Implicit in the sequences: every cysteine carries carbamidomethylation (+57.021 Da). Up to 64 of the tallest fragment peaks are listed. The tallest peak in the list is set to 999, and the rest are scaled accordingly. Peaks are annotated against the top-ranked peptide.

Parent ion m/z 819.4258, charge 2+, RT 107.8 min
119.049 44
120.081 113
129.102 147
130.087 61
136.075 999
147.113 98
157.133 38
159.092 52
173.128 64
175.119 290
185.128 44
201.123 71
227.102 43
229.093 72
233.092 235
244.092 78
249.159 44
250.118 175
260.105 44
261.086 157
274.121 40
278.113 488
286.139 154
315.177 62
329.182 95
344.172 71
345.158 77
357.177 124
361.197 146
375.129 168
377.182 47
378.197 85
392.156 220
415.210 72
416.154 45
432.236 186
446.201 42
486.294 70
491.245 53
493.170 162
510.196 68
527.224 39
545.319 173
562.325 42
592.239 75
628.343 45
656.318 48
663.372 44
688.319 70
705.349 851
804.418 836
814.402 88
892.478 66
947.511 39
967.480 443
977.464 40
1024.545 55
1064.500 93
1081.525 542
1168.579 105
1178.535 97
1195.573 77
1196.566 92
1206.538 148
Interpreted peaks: 147.113 is y_1 +K | 378.197 is y_4 +SSG | 562.325 is y_6 +AL | 663.372 is y_7 +T | 892.478 is y_9 +TQ | 1168.579 is y_11 +FE | 286.139 is b_3 +IGD | 357.177 is b_4 +A | 129.102 is y_1-18 | 130.087 is y_1-17 | 329.182 is a_4 | 120.081 is imm. F
Ranking:
#1 IGDAIFETQTALSSGK | good
Formula: C71H116N18O26
Intensity explained: 12%
Backbone bonds with an ion: 8 of 15
From protein: CUE domain-containing protein (G4VPA5)
Taxon: Schistosoma mansoni
Measured neutral mass: 1636.837 Da
Residues whose order the peaks leave open: I1-D3, F6-E7, T8-Q9, A11-L12, S13-G15

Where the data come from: Sample: Schistosoma mansoni. Conditions of this sample: material: male head; time: adult, 45 days after mouse infection; sex: male. Digestion enzyme: trypsin.